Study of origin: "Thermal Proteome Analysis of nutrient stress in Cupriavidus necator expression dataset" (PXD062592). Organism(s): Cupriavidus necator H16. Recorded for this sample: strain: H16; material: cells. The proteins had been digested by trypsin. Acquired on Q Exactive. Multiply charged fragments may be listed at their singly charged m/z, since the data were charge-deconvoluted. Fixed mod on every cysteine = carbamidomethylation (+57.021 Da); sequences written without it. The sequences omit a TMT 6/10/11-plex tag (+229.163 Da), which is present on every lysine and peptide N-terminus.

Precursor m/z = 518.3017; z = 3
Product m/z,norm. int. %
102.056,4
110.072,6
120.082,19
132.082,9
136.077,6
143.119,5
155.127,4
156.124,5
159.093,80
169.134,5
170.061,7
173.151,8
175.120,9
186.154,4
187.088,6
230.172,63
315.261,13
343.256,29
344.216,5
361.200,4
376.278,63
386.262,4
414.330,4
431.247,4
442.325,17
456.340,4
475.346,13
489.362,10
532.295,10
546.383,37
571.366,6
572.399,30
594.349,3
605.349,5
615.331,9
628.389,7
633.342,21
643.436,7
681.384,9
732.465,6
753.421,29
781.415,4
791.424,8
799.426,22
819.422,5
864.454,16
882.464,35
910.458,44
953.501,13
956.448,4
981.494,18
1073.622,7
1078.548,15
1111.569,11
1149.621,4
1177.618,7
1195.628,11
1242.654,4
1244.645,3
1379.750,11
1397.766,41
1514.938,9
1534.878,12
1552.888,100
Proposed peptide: LVPGFEAPVK, carrying a potassium ion in place of a proton (+37.956 Da) at an undetermined site (confidence 0.90)
Protein's organism: Cupriavidus necator
Measured neutral mass: 1551.883 Da
Ion assignments:
m/z 120.082: immonium F
m/z 230.172: cleaved tag
m/z 315.261: a1
m/z 343.256: b1
m/z 376.278: y1
m/z 414.330: a2
m/z 442.325: b2
m/z 475.346: y2
m/z 572.399: y3
m/z 643.436: y4
m/z 910.458: b6
m/z 981.494: b7
m/z 1078.548: b8
m/z 1111.569: y8
m/z 1177.618: b9
m/z 1552.888: precursor